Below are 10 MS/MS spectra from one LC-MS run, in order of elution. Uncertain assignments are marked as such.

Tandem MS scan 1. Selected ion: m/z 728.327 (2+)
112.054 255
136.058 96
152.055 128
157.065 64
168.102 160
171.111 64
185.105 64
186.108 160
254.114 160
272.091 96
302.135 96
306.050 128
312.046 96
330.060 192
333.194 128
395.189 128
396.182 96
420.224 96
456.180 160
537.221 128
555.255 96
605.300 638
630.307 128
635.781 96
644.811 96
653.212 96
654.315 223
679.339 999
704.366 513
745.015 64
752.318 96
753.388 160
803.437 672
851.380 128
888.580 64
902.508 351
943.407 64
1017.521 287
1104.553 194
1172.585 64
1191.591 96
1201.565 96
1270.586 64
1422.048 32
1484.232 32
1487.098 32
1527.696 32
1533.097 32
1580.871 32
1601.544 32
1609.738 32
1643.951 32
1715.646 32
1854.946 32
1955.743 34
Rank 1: S[Phospho]PSSDVVVGQSTGR (0.99)
Precursor neutral mass: 1454.639 Da
Stretches of unproven order: S1-P2, G9-Q10, T12-R14
Fragment annotation: [(333.194, "y3 +TGR"), (420.224, "y4 +S"), (605.300, "y6 +GQ"), (704.366, "y7 +V"), (803.437, "y8 +V"), (902.508, "y9 +V"), (1017.521, "y10 +D"), (1104.553, "y11 +S"), (1191.591, "y12 +S"), (653.212, "b6"), (254.114, "b3-H3PO4"), (456.180, "b5-H3PO4"), (654.315, "b7-H3PO4"), (753.388, "b8-H3PO4"), (679.339, "precursor-H3PO4(2+)"), (302.135, "int. SDV")]

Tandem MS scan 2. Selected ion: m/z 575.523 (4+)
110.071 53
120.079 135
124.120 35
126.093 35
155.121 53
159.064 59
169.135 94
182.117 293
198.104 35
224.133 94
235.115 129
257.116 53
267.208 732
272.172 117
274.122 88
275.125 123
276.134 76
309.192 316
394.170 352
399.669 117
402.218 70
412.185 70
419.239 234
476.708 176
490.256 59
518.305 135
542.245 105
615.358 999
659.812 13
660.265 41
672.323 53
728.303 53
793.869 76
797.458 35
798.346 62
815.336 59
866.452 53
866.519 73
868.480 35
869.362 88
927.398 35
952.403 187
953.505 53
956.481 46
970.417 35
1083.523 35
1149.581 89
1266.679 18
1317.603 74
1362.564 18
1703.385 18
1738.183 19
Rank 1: HHHPSSDATLFSSS[Phospho]LPVFPR (0.65) / HHHPSSDATLFSS[Phospho]SLPVFPR (0.20) / HHHPSSDATLFS[Phospho]SSLPVFPR (0.05)
Positional isomers that this scan does not fully resolve.
Precursor neutral mass: 2298.063 Da
Fragment annotation (best match): [(272.172, "y2 +PR"), (419.239, "y3 +F"), (518.305, "y4 +V"), (615.358, "y5 +P"), (275.125, "b2 +HH"), (412.185, "b3 +H"), (399.669, "b7(2+)"), (869.362, "b8 +A"), (970.417, "b9 +T"), (542.245, "b10(2+) +L"), (1317.603, "b12 +FS"), (402.218, "y3-NH3"), (797.458, "y7-H3PO4"), (257.116, "b2-H2O"), (394.170, "b3-H2O"), (952.403, "b9-H2O"), (476.708, "b9-H2O(2+)"), (793.869, "b15-H3PO4(2+)"), (110.071, "imm(H)"), (120.079, "imm(F)")]

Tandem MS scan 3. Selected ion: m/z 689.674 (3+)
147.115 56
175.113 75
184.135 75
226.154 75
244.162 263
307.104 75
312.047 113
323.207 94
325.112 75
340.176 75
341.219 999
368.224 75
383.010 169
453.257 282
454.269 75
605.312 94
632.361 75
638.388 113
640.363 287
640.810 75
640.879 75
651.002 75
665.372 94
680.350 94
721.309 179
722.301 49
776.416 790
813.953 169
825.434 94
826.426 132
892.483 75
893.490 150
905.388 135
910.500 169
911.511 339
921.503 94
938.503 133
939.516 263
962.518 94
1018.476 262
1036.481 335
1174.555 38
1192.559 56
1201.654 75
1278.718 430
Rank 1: DGTS[Phospho]PTVKPAASVSGGVETVK (0.80) / DGT[Phospho]SPTVKPAASVSGGVETVK (0.10)
Positional isomers that this scan does not fully resolve.
Precursor neutral mass: 2066.000 Da
Fragment annotation (best match): [(147.115, "y1 +K"), (632.361, "y6"), (776.416, "y8 +SG"), (962.518, "y10 +SV"), (1201.654, "y13 +PAA"), (665.372, "y14(2+) +K"), (813.953, "y17(2+) +PTV")]

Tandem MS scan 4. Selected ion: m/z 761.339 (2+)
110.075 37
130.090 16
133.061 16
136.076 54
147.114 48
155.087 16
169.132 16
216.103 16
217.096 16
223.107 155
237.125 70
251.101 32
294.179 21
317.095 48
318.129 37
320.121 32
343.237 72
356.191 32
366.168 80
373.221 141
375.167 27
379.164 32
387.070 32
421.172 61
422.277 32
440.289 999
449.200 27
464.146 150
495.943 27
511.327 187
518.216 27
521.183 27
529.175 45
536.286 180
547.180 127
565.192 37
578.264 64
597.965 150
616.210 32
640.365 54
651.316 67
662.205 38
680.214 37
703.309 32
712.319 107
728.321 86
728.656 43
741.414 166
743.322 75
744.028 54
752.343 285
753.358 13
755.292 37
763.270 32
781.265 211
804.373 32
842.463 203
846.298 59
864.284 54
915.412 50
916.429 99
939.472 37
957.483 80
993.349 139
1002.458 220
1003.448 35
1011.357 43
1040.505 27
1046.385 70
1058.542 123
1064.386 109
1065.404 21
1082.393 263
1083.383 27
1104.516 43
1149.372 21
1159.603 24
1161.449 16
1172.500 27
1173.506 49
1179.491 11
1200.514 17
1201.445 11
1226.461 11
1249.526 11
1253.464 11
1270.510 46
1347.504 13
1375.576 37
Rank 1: AFSDM[Oxidation]S[Phospho]LYAPVPK (0.25) / AFSDM[Oxidation]SLY[Phospho]AVPPK (0.25) / AFSDM[Oxidation]S[Phospho]LYAVPPK (0.20) / other (0.30)
Precursor neutral mass: 1520.663 Da
Fragment annotation (best match): [(147.114, "y1 +K"), (343.237, "y3 +VP"), (440.289, "y4 +P"), (511.327, "y5 +A"), (421.172, "b4"), (1011.357, "b8"), (1082.393, "b9 +A"), (1375.576, "b12 +PVP"), (422.277, "y4-H2O"), (993.349, "b8-H2O"), (1064.386, "b9-H2O"), (1161.449, "b10-H2O"), (752.343, "precursor-H2O(2+)"), (136.076, "imm(Y)")]

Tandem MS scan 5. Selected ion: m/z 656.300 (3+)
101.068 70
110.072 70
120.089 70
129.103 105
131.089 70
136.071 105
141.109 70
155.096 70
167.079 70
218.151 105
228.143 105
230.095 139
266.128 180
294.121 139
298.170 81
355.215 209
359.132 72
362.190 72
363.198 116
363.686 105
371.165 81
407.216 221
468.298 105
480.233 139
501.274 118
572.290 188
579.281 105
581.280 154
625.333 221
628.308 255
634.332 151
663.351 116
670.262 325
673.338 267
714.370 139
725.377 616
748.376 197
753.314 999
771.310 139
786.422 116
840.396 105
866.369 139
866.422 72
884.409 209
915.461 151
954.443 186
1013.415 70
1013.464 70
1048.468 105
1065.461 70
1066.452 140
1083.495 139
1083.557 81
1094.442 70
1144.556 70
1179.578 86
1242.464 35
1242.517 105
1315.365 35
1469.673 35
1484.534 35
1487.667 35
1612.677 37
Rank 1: RAS[Phospho]FGATIENDPC[Carbamidomethyl]IHAK (0.99)
Precursor neutral mass: 1965.878 Da
Stretches of unproven order: R1-A2, S3-A6, P12-C13, A16-K17
Fragment annotation: [(218.151, "y2 +AK"), (355.215, "y3 +H"), (468.298, "y4 +I"), (725.377, "y6 +PC[Carbamidomethyl]"), (363.198, "y6(2+)"), (840.396, "y7 +D"), (954.443, "y8 +N"), (1083.495, "y9 +E"), (228.143, "b2 +RA"), (670.262, "b6"), (771.310, "b7 +T"), (884.409, "b8 +I"), (1013.464, "b9 +E"), (1242.517, "b11 +ND"), (1612.677, "b14 +PC[Carbamidomethyl]I"), (129.103, "y1-H2O"), (1065.461, "y9-H2O"), (1066.452, "y9-NH3"), (572.290, "b6-H3PO4"), (673.338, "b7-H3PO4"), (753.314, "b7-H2O"), (786.422, "b8-H3PO4"), (915.461, "b9-H3PO4"), (1144.556, "b11-H3PO4"), (866.369, "b15-H2O(2+)"), (110.072, "imm(H)")]

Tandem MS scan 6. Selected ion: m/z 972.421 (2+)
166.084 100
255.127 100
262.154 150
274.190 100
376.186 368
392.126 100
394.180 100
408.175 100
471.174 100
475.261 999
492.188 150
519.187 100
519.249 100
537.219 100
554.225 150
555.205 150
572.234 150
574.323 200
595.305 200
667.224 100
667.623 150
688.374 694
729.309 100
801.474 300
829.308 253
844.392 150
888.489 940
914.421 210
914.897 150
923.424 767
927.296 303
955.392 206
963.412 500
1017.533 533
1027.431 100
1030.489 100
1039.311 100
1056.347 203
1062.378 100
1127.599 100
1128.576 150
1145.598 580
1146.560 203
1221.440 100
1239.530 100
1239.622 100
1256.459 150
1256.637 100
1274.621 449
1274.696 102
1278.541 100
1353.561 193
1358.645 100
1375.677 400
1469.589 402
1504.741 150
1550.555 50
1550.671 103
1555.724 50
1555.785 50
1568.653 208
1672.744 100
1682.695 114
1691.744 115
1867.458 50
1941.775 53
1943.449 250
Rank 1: GTNS[Phospho]ETEQESLNVVNSR (0.85) / GT[Phospho]NSETEQESLNVVNSR (0.10)
Positional isomers that this scan does not fully resolve.
Precursor neutral mass: 1942.827 Da
Stretches of unproven order: G1-S4, S10-L11, S16-R17
Fragment annotation (best match): [(262.154, "y2 +SR"), (475.261, "y4 +VN"), (574.323, "y5 +V"), (688.374, "y6 +N"), (888.489, "y8 +SL"), (1017.533, "y9 +E"), (1145.598, "y10 +Q"), (1274.621, "y11 +E"), (1375.677, "y12 +T"), (1504.741, "y13 +E"), (927.296, "b8"), (1056.347, "b9 +E"), (1256.459, "b11 +SL"), (1469.589, "b13 +NV"), (1568.653, "b14 +V"), (1682.695, "b15 +N"), (1127.599, "y10-H2O"), (1128.576, "y10-NH3"), (1256.637, "y11-H2O"), (1358.645, "y12-NH3"), (844.392, "y15-H3PO4(2+)"), (471.174, "b5-H3PO4"), (572.234, "b6-H3PO4"), (1039.311, "b9-NH3"), (923.424, "precursor-H3PO4(2+)"), (963.412, "precursor-H2O(2+)")]

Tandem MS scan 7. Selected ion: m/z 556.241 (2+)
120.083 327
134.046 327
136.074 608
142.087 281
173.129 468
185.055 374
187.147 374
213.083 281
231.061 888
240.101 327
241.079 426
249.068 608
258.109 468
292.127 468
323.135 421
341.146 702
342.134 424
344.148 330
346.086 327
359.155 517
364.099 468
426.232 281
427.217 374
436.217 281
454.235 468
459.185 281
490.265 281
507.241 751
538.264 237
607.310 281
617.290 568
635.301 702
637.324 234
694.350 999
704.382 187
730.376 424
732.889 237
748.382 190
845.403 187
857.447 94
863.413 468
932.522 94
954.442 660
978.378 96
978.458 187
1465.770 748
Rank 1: QETIYIDDD (0.99)
Precursor neutral mass: 1110.467 Da
Stretches of unproven order: Q1-E2, I4-Y5
Fragment annotation: [(134.046, "y1 +D"), (249.068, "y2 +D"), (364.099, "y3 +D"), (258.109, "b2 +QE"), (359.155, "b3 +T"), (635.301, "b5 +IY"), (748.382, "b6 +I"), (863.413, "b7 +D"), (978.458, "b8 +D"), (231.061, "y2-H2O"), (346.086, "y3-H2O"), (240.101, "b2-H2O"), (241.079, "b2-NH3"), (341.146, "b3-H2O"), (342.134, "b3-NH3"), (454.235, "b4-H2O"), (617.290, "b5-H2O"), (730.376, "b6-H2O"), (845.403, "b7-H2O"), (607.310, "a5"), (507.241, "int. ETIY"), (136.074, "imm(Y)")]

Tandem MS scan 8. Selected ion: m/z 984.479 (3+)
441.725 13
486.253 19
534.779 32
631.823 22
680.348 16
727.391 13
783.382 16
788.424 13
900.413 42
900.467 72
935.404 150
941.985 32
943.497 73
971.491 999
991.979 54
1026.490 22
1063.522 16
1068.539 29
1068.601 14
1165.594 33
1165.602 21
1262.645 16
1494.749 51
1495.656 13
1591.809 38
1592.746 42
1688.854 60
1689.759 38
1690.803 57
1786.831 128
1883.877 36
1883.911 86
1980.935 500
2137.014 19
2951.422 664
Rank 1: RVDAGGASSVAPPPPPPTNVES[Phospho]GGEEVAVK (0.70) / RVDAGGASSVAPPPPPPT[Phospho]NVESGGEEVAVK (0.20)
Positional isomers that this scan does not fully resolve.
Precursor neutral mass: 2950.415 Da
Fragment annotation (best match): [(788.424, "y8"), (1495.656, "y14"), (1592.746, "y15 +P"), (1689.759, "y16 +P"), (1786.831, "y17 +P"), (1883.877, "y18 +P"), (1980.935, "y19 +P"), (1026.490, "y20(2+) +A"), (900.467, "b10"), (971.491, "b11 +A"), (486.253, "b11(2+)"), (1068.539, "b12 +P"), (534.779, "b12(2+)"), (1165.594, "b13 +P"), (1262.645, "b14 +P"), (631.823, "b14(2+)"), (680.348, "b15(2+) +P"), (1494.749, "y15-H3PO4"), (1591.809, "y16-H3PO4"), (1688.854, "y17-H3PO4"), (941.985, "y19-H3PO4(2+)"), (783.382, "b9-H2O"), (441.725, "b10-H2O(2+)"), (943.497, "a11"), (2951.422, "precursor")]

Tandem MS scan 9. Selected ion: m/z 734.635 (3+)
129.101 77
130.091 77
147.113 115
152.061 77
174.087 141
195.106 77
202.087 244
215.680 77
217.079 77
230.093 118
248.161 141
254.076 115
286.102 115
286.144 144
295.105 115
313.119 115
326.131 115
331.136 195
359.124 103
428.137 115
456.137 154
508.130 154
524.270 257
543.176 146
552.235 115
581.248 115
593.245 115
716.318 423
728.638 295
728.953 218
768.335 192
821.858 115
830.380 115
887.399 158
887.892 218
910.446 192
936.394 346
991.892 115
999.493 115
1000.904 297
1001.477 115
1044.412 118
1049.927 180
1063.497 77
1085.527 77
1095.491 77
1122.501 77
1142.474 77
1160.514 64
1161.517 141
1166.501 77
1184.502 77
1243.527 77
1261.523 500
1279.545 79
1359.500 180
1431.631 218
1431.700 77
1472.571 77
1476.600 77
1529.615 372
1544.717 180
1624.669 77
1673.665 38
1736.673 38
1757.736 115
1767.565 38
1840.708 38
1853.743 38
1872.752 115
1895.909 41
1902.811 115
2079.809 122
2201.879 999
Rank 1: NSENDLGITGS[Phospho]HEEDFETK (0.98)
Precursor neutral mass: 2200.883 Da
Stretches of unproven order: T9-E13, E14-D15, F16-E17
Fragment annotation: [(147.113, "y1 +K"), (248.161, "y2 +T"), (524.270, "y4 +FE"), (768.335, "y6 +ED"), (1359.500, "y11"), (1472.571, "y12 +I"), (1529.615, "y13 +G"), (821.858, "y14(2+) +L"), (1757.736, "y15 +D"), (936.394, "y16(2+) +N"), (1000.904, "y17(2+) +E"), (1044.412, "y18(2+) +S"), (129.101, "y1-H2O"), (552.235, "y9-H3PO4(2+)"), (1261.523, "y11-H3PO4"), (1431.631, "y13-H3PO4"), (716.318, "y13-H3PO4(2+)"), (1544.717, "y14-H3PO4"), (1624.669, "y14-H2O"), (830.380, "y15-H3PO4(2+)"), (1853.743, "y16-H2O"), (887.399, "y16-H3PO4(2+)"), (1902.811, "y17-H3PO4"), (991.892, "y17-H2O(2+)"), (313.119, "b3-H2O"), (428.137, "b4-NH3"), (543.176, "b5-NH3"), (174.087, "a2"), (728.638, "precursor-H2O(3+)"), (728.953, "precursor-NH3(3+)"), (2201.879, "precursor")]

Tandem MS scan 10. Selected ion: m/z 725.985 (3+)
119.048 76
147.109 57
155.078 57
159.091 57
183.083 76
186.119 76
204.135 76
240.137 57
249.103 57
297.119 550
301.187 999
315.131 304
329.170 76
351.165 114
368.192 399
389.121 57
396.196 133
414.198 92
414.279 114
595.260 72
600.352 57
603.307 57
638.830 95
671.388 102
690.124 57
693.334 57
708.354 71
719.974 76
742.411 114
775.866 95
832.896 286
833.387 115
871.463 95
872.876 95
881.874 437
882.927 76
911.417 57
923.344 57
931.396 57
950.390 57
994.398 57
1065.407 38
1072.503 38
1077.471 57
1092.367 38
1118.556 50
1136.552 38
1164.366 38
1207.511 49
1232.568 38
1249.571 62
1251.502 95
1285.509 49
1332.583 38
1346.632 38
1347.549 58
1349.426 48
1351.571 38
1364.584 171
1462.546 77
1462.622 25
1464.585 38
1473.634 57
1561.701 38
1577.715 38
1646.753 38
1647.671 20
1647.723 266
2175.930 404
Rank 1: EANVDGDTAS[Phospho]QHEAAWLPGK (0.99)
Precursor neutral mass: 2174.933 Da
Stretches of unproven order: E1-N3, G6-H12, G19-K20
Fragment annotation: [(204.135, "y2 +GK"), (301.187, "y3 +P"), (414.279, "y4 +L"), (600.352, "y5 +W"), (671.388, "y6 +A"), (742.411, "y7 +A"), (871.463, "y8 +E"), (1647.723, "y15"), (881.874, "y16(2+) +D"), (931.396, "y17(2+) +V"), (315.131, "b3 +EAN"), (414.198, "b4 +V"), (1118.556, "y10-H2O"), (603.307, "y11-H3PO4(2+)"), (638.830, "y12-H3PO4(2+)"), (832.896, "y16-H3PO4(2+)"), (872.876, "y16-H2O(2+)"), (297.119, "b3-H2O"), (1207.511, "b12-H3PO4"), (693.334, "precursor-H3PO4(3+)"), (719.974, "precursor-H2O(3+)"), (2175.930, "precursor"), (159.091, "imm(W)")]

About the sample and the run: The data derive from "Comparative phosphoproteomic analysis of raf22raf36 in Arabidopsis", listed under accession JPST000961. Material from Arabidopsis thaliana was analysed. The study examines how the Raf-like kinases Raf36 and Raf22, which act downstream of SnRK2 kinases, shape abscisic acid (ABA) signalling in Arabidopsis. Phosphoproteomes of wild-type and raf22raf36-1 double mutant plants were compared to find proteins phosphorylated downstream of these kinases. Proteins were subjected to digestion with trypsin. For these measurements the instrument was TripleTOF 5600.